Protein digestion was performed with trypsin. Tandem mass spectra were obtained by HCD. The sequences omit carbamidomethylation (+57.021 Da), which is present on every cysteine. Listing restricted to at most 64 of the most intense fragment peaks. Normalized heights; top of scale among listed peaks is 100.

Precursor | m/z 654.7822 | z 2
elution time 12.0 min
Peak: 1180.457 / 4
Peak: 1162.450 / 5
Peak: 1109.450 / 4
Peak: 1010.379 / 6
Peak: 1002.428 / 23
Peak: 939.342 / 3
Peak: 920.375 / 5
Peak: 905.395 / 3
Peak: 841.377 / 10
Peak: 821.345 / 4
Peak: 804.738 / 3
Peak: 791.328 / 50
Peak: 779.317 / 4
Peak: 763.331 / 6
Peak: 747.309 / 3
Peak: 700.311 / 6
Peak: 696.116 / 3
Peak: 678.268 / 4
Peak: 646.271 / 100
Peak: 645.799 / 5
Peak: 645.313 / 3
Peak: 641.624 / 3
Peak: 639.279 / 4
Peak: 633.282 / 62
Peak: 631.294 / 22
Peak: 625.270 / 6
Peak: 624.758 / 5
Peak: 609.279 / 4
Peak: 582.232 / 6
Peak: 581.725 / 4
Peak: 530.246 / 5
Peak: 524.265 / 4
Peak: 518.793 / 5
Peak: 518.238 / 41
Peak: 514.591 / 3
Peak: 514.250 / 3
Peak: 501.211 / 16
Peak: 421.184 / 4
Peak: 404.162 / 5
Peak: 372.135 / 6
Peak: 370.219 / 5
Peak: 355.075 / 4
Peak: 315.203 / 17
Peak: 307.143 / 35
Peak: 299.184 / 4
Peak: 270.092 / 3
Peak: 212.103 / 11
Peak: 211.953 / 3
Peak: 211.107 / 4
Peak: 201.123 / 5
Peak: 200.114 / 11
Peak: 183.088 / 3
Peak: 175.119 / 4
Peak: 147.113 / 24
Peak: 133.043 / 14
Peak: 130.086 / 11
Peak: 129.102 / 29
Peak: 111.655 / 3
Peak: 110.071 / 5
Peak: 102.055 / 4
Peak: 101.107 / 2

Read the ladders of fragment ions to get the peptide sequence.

A precursor at m/z 654.7822 with charge 2+ means a neutral mass of 1307.550 Da.

From the C-terminus, the y series, with water plus one proton (19.018) as its origin:
y1 147.113: +128.095 = K
y2 307.143: +160.030 = C(+57.02)
y3 421.184: +114.041 = N
y4 518.238: +97.054 = P
y5 678.268: +160.030 = C(+57.02)
y6 779.317: +101.049 = T
y7 939.342: +160.025 = C(+57.02)
y8 1010.379: +71.037 = A
y9 1109.450: +99.071 = V
Delta mass, final y ion to intact peptide (MH+): 199.11 = a gap that could be A + Q

From the N-terminus, the b series, with one proton (1.007) as its origin:
b ion 200.114: +199.107 = a gap that could be A + Q
b ion 299.184: +99.070 = V
b ion 370.219: +71.035 = A
b ion 530.246: +160.027 = C(+57.02)
b ion 631.294: +101.048 = T
b ion 791.328: +160.034 = C(+57.02)
b ion 1002.428: +211.100 = a gap that could be N + P
b ion 1162.450: +160.022 = C(+57.02)
End of the b ladder to MH+ - H2O: 128.10 = K

What the steps support is [199.107 Da]VACTCPNCK; they leave the rest open.

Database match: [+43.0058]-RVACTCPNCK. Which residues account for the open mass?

[+43.0058]-R accounts for the 199.107 gap (calc. 199.107).
The peptide's calculated mass is 1307.553 Da.

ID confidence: very high, 99%
Peak identities: immonium K 101.107; y(1)-H2O 129.102; y(1)-NH3 130.086; immonium C(cam) 133.043; y(1) 147.113; b(1) 200.114; int(PN) 212.103; b(2) 299.184; y(2) 307.143; b(3) 370.219; int(CPN) 372.135; y(3)-NH3 404.162; y(3) 421.184; y(4)-NH3 501.211; y(4) 518.238; b(4) 530.246; b(9)++ 581.725; b(9)++ isotope 582.232; b(5) 631.294; parent-NH3++ 646.271; y(5) 678.268; a(6) 763.331; y(6) 779.317; b(6) 791.328; y(7) 939.342; b(8) 1002.428; y(8) 1010.379; y(9) 1109.450; b(9) 1162.450